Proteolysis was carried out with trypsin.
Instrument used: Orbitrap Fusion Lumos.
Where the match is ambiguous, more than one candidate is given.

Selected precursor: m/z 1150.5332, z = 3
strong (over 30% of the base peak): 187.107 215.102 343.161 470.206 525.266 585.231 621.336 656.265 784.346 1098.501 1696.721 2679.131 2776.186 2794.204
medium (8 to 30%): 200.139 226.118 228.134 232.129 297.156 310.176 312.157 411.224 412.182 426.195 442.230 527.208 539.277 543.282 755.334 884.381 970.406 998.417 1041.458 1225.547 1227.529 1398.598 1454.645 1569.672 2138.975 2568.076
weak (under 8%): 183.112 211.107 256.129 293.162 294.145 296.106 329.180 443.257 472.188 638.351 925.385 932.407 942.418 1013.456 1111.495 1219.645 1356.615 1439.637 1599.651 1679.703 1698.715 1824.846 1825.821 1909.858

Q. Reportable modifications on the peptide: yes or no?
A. Yes. To report: carbamidomethylation on C18 and carbamidomethylation on C28.

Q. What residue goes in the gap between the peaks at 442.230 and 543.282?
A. Delta = 101.052; match: threonine (T) (residue mass 101.048).

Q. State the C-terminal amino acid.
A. K, lysine.

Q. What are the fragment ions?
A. 310.176 y2 +YK, 470.206 y3 +C(cam), 585.231 y4 +D, 656.265 y5 +A, 755.334 y6 +V, 884.381 y7 +E, 998.417 y8 +N, 1111.495 y9 +L, 1225.547 y10 +N, 1439.637 y12 +VD, 1599.651 y13 +C(cam), 1696.721 y14 +P, 1824.846 y15 +K, 2138.975 y18 +KGE, 2794.204 y24, 215.102 b2 +DV, 343.161 b3 +Q, 442.230 b4 +V, 543.282 b5 +T, 1679.703 y14-NH3, 2679.131 y23-H2O, 2776.186 y24-H2O, 525.266 b5-H2O, 638.351 b6-H2O, 187.107 a2, 200.139 internal-VQ-CO, 226.118 internal-PQ, 228.134 internal-VQ, 297.156 internal-PQA, 329.180 internal-QVT, 412.182 internal-PQAD, 443.257 internal-KGEK, 527.208 internal-PQADD

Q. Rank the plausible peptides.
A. DVQVTLPQADDEKGEKPC(cam)VDNLNEVADC(cam)YK
Confidence: 99%
Other contenders: none found

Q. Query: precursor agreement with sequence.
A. The expected m/z is 1150.5327, making the error +0.4 ppm.

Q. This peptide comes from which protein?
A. CHCH domain-containing protein (g.17533, A0A1B6GCQ6, Cuerna arida), residues 84 to 113.